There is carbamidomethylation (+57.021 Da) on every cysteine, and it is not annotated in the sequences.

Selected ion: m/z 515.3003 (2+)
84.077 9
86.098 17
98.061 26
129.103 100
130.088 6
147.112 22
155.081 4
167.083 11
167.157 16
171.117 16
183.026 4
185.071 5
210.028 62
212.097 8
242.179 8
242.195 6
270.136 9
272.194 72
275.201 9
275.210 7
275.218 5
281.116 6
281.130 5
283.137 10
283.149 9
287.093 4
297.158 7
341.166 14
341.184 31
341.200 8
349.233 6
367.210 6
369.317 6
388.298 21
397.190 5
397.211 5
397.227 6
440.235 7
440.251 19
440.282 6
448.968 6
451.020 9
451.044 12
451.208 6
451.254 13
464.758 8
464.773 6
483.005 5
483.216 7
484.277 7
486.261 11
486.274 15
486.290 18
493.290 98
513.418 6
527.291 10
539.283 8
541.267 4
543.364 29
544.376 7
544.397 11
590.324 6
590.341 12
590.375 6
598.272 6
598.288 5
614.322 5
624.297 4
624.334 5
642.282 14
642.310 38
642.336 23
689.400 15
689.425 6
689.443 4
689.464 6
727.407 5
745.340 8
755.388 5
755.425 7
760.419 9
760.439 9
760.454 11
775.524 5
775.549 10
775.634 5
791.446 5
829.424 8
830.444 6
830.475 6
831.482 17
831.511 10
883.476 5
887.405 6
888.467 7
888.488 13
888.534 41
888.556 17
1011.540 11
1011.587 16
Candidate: unassigned
Precursor neutral mass: 1028.586 Da

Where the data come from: The sample is from Streptomyces globisporus. Recorded for this sample: strain: M1 (rhizosphere isolate); material: mycelium (intracellular proteins); time: 3 days; extract: tryptic/Lys-C peptides of TCA-precipitated protein. The protein sample was treated with trypsin for digestion. Instrument used: TripleTOF 5600.